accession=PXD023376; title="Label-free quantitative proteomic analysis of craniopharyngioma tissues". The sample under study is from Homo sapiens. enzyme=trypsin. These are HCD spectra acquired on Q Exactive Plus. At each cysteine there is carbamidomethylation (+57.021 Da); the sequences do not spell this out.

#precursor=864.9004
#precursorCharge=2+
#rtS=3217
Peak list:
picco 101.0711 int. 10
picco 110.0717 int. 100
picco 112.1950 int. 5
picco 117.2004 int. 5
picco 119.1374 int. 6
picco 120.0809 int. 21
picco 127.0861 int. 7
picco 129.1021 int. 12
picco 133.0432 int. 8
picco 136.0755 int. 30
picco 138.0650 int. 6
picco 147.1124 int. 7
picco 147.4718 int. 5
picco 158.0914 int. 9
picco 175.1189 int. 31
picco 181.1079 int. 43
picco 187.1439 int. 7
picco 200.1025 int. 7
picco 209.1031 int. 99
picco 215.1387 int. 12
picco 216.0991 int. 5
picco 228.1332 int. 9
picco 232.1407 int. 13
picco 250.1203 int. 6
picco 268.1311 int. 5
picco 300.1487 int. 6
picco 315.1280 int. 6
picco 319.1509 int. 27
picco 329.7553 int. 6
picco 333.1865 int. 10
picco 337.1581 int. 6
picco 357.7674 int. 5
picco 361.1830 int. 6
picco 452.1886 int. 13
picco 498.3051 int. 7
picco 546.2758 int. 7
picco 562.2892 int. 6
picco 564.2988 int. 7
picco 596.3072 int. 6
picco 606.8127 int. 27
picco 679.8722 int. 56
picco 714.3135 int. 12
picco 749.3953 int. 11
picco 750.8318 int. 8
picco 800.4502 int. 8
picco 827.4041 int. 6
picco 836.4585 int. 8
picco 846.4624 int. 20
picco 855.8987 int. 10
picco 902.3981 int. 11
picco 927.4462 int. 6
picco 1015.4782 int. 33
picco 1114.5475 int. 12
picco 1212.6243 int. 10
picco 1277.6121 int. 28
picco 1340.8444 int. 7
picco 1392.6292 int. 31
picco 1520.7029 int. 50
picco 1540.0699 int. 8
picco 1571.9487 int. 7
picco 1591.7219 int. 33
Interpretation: HAQDYVLTYNYEGR
Conf.: 99%
Calculated monoisotopic mass: 1727.7903 Da; Mass error: -2.4 ppm; Intensity explained: 65%; Species: Homo sapiens; Residues the ladder does not order: T8-Y11
Interpreted peaks:
m/z 110.07: imm H
m/z 209.10: b2
m/z 1520.70: y12
m/z 181.11: a2
m/z 1015.48: y8
m/z 1591.72: y13
m/z 175.12: y1
m/z 1392.63: y11
m/z 136.08: imm Y
m/z 1277.61: y10
m/z 319.15: b3-H2O
m/z 452.19: b4
m/z 232.14: y2
m/z 215.14: int LT
m/z 714.31: b6
m/z 1114.55: y9
m/z 902.40: y7
m/z 101.07: imm Q
m/z 855.90: p-H2O++
m/z 158.09: y1-NH3
m/z 187.14: int LT-CO
m/z 200.10: int AQ
m/z 337.16: b3
m/z 827.40: b7
m/z 315.13: int AQD
m/z 361.18: y3